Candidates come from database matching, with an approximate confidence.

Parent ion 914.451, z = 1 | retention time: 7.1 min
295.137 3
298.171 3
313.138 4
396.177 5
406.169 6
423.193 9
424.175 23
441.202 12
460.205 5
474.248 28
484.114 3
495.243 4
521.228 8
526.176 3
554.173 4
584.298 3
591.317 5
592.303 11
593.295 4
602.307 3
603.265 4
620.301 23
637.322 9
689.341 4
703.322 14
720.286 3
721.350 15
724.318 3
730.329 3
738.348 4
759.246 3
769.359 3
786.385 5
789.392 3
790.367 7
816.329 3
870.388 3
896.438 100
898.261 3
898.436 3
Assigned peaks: 474.248 [y5]; 602.307 [y6 +Q]; 689.341 [y7 +S]; 786.385 [y8 +P]; 441.202 [b4]; 637.322 [b6 +PV]; 584.298 [y6-H2O]; 769.359 [y8-NH3]; 423.193 [b4-H2O]; 424.175 [b4-NH3]; 521.228 [b5-NH3]; 620.301 [b6-NH3]; 721.350 [b7-NH3]; 896.438 [precursor-H2O]; 298.171 [int(PVT)]
Sequence: QPSQPVTSA
Estimated confidence: secure
Could also be: none in contention
Modifications: none
Molecular formula: C38H63N11O15
Monoisotopic mass: 913.4505 Da
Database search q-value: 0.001
Species: Homo sapiens

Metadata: Origin (species): Homo sapiens. Sample details: material: pleural effusion cells; clinical group: epithelioid malignant pleural mesothelioma; extract: HLA class I peptides (W6/32 immunoprecipitation). The samples were not digested with a protease. Acquisition was done on Bruker Daltonics timsTOF series.